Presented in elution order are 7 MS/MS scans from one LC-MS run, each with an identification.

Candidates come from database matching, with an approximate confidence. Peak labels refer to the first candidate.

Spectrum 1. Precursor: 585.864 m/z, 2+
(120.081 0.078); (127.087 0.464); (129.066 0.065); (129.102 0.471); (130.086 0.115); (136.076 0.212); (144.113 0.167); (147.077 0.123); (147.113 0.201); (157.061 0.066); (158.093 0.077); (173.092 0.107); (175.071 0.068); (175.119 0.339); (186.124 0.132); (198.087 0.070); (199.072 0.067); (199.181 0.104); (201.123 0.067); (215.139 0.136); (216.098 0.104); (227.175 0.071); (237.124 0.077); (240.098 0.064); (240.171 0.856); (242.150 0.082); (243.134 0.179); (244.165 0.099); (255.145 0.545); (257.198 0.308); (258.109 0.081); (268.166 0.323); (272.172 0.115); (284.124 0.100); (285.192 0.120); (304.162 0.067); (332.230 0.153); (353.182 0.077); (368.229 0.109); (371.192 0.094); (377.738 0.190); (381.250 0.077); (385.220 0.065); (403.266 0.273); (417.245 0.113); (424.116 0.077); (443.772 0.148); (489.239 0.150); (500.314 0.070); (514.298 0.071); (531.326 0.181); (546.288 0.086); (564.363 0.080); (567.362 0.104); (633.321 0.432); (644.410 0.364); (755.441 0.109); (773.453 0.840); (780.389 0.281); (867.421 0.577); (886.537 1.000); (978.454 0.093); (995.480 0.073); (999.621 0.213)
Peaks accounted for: 147.113 -> y1+ +K; 332.230 -> y3+ +GK; 403.266 -> y4+ +A; 531.326 -> y5+ +Q; 644.410 -> y6+ +L; 773.453 -> y7+ +E; 886.537 -> y8+ +I; 443.772 -> y8++; 999.621 -> y9+ +L; 500.314 -> y9++; 285.192 -> b2+ +(carb)-KL; 129.102 -> y1-H2O+; 130.086 -> y1-NH3+; 514.298 -> y5-NH3+; 755.441 -> y7-H2O+; 268.166 -> b2-NH3+; 381.250 -> b3-NH3+; 144.113 -> a1+; 257.198 -> a2+; 353.182 -> internal ELQ-H2O; 371.192 -> internal ELQ; 385.220 -> internal QAGK
ID: (carb)-KLIELQAGKK
Confidence in the match: secure
Calculated monoisotopic mass: 1169.7132 Da | Precursor neutral mass: 1169.713 Da | Residues whose order the peaks leave open: G8-K9

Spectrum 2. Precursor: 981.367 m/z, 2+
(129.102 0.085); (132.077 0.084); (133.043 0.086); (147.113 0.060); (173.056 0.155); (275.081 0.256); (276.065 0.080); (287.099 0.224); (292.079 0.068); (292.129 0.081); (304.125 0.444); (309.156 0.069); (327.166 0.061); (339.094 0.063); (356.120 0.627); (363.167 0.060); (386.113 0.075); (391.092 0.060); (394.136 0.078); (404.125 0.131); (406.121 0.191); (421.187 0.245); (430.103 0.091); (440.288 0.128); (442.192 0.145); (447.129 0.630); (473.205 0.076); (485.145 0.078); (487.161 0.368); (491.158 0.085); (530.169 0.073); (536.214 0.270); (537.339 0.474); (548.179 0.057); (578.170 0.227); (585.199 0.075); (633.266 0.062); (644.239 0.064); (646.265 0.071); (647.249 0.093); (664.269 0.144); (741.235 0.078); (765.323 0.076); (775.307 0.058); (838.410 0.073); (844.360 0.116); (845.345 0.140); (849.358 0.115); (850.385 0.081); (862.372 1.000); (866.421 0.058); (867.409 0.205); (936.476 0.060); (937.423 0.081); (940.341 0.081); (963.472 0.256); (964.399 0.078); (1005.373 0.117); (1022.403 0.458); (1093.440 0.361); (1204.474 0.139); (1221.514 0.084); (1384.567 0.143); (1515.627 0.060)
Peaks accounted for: 147.113 -> y1+ +K; 421.187 -> y3+ +C(cam)N; 536.214 -> y4+ +D; 664.269 -> y5+ +Q; 765.323 -> y6+ +T; 862.372 -> y7+ +P; 1022.403 -> y8+ +C(cam); 1093.440 -> y9+ +A; 1384.567 -> y11+ +YQ; 173.056 -> b1+ +(carb)-E; 287.099 -> b2+ +N; 447.129 -> b3+ +C(cam); 578.170 -> b4+ +M; 741.235 -> b5+ +Y; 129.102 -> y1-H2O+; 646.265 -> y5-H2O+; 647.249 -> y5-NH3+; 844.360 -> y7-H2O+; 845.345 -> y7-NH3+; 1005.373 -> y8-NH3+; 1204.474 -> y10-NH3+; 430.103 -> b3-NH3+; 275.081 -> internal NC(cam); 276.065 -> internal DC(cam); 292.079 -> internal C(cam)M; 292.129 -> internal YQ; 309.156 -> internal PTQ-H2O; 327.166 -> internal PTQ; 363.167 -> internal YQA; 404.125 -> internal QDC(cam); 406.121 -> internal NC(cam)M; 442.192 -> internal PTQD; 133.043 -> Imm-C(cam)
ID: (carb)-ENC(cam)MYQAC(cam)PTQDC(cam)NK
Confidence in the match: secure
Calculated monoisotopic mass: 1960.7172 Da | Precursor neutral mass: 1960.719 Da | Residues whose order the peaks leave open: C13-N14

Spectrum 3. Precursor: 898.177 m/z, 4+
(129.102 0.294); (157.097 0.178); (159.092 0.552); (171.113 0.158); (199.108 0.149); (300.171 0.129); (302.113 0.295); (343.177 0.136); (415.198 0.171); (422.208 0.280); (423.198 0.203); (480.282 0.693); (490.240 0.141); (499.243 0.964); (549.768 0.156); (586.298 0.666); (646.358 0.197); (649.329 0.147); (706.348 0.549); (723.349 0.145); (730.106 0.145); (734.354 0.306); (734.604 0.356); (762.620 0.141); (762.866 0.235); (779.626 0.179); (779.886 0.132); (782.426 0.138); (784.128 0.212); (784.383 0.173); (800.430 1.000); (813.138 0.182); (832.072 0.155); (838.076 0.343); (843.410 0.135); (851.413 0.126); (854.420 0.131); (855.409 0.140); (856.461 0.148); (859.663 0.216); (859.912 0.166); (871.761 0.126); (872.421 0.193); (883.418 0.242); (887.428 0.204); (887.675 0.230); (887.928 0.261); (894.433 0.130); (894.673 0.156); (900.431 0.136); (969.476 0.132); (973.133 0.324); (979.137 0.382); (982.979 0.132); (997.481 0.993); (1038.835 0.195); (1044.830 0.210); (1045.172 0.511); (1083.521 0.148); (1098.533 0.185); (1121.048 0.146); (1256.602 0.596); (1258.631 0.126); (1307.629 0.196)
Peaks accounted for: 649.329 -> y7+; 706.348 -> y8+ +G; 843.410 -> y9+ +H; 422.208 -> y9++; 900.431 -> y10+ +G; 997.481 -> y11+ +P; 499.243 -> y11++; 1098.533 -> y12+ +T; 549.768 -> y12++; 1256.602 -> y28++; 838.076 -> y28+++; 871.761 -> y29+++ +T; 1044.830 -> y34+++; 157.097 -> b1+ +(carb)-I; 343.177 -> b2+ +W; 723.349 -> b14++; 490.240 -> y11-H2O++; 129.102 -> a1+; 423.198 -> internal TPSH; 159.092 -> Imm-W; 1045.172 -> y34+++ M+1
ID: (carb)-IWDPTPSHTPAGAATPGRGDTPGHATPGHGGATSSAR
Confidence in the match: probable
Calculated monoisotopic mass: 3588.6843 Da | Precursor neutral mass: 3588.679 Da | Residues whose order the peaks leave open: P4-H8, P10-A14, T15-A25, G31-R37

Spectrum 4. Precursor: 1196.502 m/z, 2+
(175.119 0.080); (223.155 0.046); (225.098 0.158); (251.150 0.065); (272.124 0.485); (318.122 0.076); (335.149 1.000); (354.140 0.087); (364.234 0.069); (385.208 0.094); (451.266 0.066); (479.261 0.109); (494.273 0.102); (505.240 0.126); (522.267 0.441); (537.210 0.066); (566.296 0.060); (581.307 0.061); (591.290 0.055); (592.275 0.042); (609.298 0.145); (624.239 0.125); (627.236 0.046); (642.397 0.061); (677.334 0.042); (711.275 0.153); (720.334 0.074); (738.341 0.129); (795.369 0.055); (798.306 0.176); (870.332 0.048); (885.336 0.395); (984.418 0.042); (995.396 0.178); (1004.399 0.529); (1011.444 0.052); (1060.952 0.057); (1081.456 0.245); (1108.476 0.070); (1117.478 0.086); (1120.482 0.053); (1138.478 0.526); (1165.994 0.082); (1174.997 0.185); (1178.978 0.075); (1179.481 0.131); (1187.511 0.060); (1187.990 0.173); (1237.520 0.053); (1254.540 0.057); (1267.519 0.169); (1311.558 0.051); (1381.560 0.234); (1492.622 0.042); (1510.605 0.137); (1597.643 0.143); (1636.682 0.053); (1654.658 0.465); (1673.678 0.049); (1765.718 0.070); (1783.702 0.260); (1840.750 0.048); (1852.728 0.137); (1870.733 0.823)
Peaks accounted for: 175.119 -> y1+ +R; 335.149 -> y2+ +C(cam); 537.210 -> y4+ +SD; 624.239 -> y5+ +S; 711.275 -> y6+ +S; 798.306 -> y7+ +S; 885.336 -> y8+ +S; 1081.456 -> y10+ +PV; 1138.478 -> y11+ +G; 1267.519 -> y12+ +E; 1381.560 -> y13+ +N; 1510.605 -> y14+ +E; 1597.643 -> y15+ +S; 1654.658 -> y16+ +G; 1783.702 -> y17+ +E; 1870.733 -> y18+ +S; 1004.399 -> y19++ +H; 1060.952 -> y20++ +L; 1117.478 -> y21++ +L; 272.124 -> b2+ +(carb)-DL; 385.208 -> b3+ +L; 522.267 -> b4+ +H; 609.298 -> b5+ +S; 738.341 -> b6+ +E; 795.369 -> b7+ +G; 1011.444 -> b9+ +SE; 318.122 -> y2-NH3+; 1852.728 -> y18-H2O+; 995.396 -> y19-H2O++; 591.290 -> b5-H2O+; 720.334 -> b6-H2O+; 494.273 -> a4+; 581.307 -> a5+; 1187.990 -> prec-NH3++; 223.155 -> internal LH-CO; 225.098 -> internal HS; 251.150 -> internal LH; 354.140 -> internal HSE; 364.234 -> internal LLH; 451.266 -> internal LLHS
ID: (carb)-DLLHSEGSENEGPVSSSSSDC(cam)R
Confidence in the match: secure
Calculated monoisotopic mass: 2390.9881 Da | Precursor neutral mass: 2390.989 Da | Residues whose order the peaks leave open: P13-V14, S19-D20

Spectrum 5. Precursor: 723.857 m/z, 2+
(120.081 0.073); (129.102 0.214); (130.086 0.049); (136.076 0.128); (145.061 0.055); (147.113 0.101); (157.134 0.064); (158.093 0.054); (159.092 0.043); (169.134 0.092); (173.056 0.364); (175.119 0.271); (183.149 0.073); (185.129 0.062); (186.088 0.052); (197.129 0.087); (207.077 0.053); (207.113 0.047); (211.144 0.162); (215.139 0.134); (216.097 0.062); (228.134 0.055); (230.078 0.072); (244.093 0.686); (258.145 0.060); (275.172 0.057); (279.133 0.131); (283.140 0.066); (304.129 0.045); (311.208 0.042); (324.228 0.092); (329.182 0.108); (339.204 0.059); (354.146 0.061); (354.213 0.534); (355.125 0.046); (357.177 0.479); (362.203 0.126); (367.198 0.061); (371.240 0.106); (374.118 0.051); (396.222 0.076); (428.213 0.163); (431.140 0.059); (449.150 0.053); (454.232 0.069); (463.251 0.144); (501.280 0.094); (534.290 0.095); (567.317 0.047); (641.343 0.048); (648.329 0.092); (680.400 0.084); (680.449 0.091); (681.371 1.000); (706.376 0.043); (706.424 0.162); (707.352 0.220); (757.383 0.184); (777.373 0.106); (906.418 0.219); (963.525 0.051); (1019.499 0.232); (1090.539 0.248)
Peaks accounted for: 147.113 -> y1+ +K; 275.172 -> y2+ +Q; 362.203 -> y3+ +S; 463.251 -> y4+ +T; 534.290 -> y5+ +A; 648.329 -> y6+ +N; 777.373 -> y7+ +E; 906.418 -> y8+ +E; 1019.499 -> y9+ +L; 1090.539 -> y10+ +A; 173.056 -> b1+ +(carb)-E; 244.093 -> b2+ +A; 357.177 -> b3+ +L; 428.213 -> b4+ +A; 129.102 -> y1-H2O+; 130.086 -> y1-NH3+; 258.145 -> y2-NH3+; 145.061 -> a1+; 216.097 -> a2+; 329.182 -> a3+
ID: (carb)-EALALEENATSQK
Confidence in the match: secure
Calculated monoisotopic mass: 1445.6998 Da | Precursor neutral mass: 1445.699 Da | Residues whose order the peaks leave open: none

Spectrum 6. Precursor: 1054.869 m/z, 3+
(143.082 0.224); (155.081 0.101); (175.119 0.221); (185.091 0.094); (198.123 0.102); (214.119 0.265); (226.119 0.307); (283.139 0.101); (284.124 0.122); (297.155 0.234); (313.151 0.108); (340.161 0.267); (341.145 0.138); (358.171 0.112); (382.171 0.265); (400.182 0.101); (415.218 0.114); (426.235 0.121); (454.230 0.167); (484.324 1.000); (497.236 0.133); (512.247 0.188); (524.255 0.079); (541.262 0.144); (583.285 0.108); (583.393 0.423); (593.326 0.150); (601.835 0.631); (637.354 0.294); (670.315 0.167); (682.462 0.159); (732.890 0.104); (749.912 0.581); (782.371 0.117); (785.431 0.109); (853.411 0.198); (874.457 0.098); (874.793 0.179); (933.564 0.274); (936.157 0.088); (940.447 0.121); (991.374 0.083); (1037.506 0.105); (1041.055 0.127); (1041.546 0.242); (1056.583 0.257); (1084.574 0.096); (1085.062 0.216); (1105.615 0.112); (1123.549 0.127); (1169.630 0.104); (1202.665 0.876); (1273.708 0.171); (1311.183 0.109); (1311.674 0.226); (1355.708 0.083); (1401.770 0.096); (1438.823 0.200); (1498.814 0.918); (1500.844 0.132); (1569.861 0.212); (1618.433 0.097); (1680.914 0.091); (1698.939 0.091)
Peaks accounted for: 175.119 -> y1+ +R; 484.324 -> y4+ +PVL; 583.393 -> y5+ +V; 682.462 -> y6+ +V; 933.564 -> y8+ +NH; 1105.615 -> y10+ +GD; 1202.665 -> y11+ +P; 601.835 -> y11++; 1273.708 -> y12+ +A; 637.354 -> y12++; 1401.770 -> y13+ +Q; 1498.814 -> y14+ +P; 749.912 -> y14++; 1569.861 -> y15+ +A; 785.431 -> y15++; 1041.055 -> y20++; 1084.574 -> y21++ +S; 1169.630 -> y23++ +GI; 1311.183 -> y26++ +PGE; 143.082 -> b1+ +(carb)-V; 214.119 -> b2+ +A; 358.171 -> b4+ +SG; 593.326 -> y11-NH3++; 283.139 -> b3-H2O+; 340.161 -> b4-H2O+; 155.081 -> internal GP; 185.091 -> internal PS; 198.123 -> internal PQ-CO; 226.119 -> internal PQ; 284.124 -> internal PGE; 297.155 -> internal QAP; 313.151 -> internal SPQ; 341.145 -> internal PGEG; 400.182 -> internal SPQS; 426.235 -> internal ISPQ; 454.230 -> internal PGEGI; 512.247 -> internal PQSAQ; 541.262 -> internal PGEGIS; 583.285 -> internal PQSAQA; 1311.674 -> y26++ M+1
ID: (carb)-VASGPSPGEGISPQSAQAPQAPGDNHVVPVLR
Confidence in the match: secure
Calculated monoisotopic mass: 3161.5854 Da | Precursor neutral mass: 3161.585 Da | Residues whose order the peaks leave open: S3-G4, P5-S6, P7-E9, G10-I11, P13-Q17, G23-D24, N25-H26, P29-L31

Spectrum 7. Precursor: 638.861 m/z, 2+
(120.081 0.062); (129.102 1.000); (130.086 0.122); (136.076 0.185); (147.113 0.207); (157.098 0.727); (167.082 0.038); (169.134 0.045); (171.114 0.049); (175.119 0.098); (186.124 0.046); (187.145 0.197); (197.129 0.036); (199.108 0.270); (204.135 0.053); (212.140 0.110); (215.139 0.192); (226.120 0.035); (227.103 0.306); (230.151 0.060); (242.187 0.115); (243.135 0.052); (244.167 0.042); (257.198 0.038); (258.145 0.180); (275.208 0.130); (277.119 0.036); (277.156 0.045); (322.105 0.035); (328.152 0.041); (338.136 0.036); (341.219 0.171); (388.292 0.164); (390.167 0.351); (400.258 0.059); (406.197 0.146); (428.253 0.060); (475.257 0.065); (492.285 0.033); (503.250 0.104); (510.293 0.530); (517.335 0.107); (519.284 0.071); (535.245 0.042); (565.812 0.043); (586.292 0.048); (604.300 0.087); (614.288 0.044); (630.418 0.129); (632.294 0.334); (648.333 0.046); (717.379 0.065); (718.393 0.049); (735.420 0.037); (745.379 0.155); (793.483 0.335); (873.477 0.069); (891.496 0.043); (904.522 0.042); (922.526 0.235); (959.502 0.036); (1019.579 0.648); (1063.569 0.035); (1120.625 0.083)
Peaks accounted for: 147.113 -> y1+ +K; 275.208 -> y2+ +K; 388.292 -> y3+ +L; 517.335 -> y4+ +E; 630.418 -> y5+ +L; 793.483 -> y6+ +Y; 922.526 -> y7+ +E; 1019.579 -> y8+ +P; 510.293 -> y8++; 1120.625 -> y9+ +T; 157.098 -> b1+ +(carb)-L; 258.145 -> b2+ +T; 565.812 -> b9++; 130.086 -> y1-NH3+; 257.198 -> y2-H2O+; 904.522 -> y7-H2O+; 129.102 -> a1+; 230.151 -> a2+; 171.114 -> internal TP-CO; 199.108 -> internal TP; 215.139 -> internal LE-CO; 227.103 -> internal PE; 242.187 -> internal LK; 243.135 -> internal LE; 277.156 -> internal YL; 328.152 -> internal TPE; 390.167 -> internal PEY; 406.197 -> internal EYL; 503.250 -> internal PEYL; 519.284 -> internal YLEL; 632.294 -> internal PEYLE; 745.379 -> internal PEYLEL; 136.076 -> Imm-Y
ID: (carb)-LTPEYLELKK
Confidence in the match: secure
Calculated monoisotopic mass: 1275.7075 Da | Precursor neutral mass: 1275.707 Da | Residues whose order the peaks leave open: none

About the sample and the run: The sample was sourced from Homo sapiens. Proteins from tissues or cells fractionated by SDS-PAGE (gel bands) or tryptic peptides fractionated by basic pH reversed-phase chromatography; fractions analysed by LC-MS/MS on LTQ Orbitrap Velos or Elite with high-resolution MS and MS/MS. Experimental condition: clinical group: histologically normal; time: adult; material: monocytes; extract: basic reversed-phase peptide fractionation; method: basic reversed-phase fractionation, LTQ Orbitrap Elite; fraction: 11. The protein sample was treated with trypsin for digestion. MS2 fragmentation method: HCD.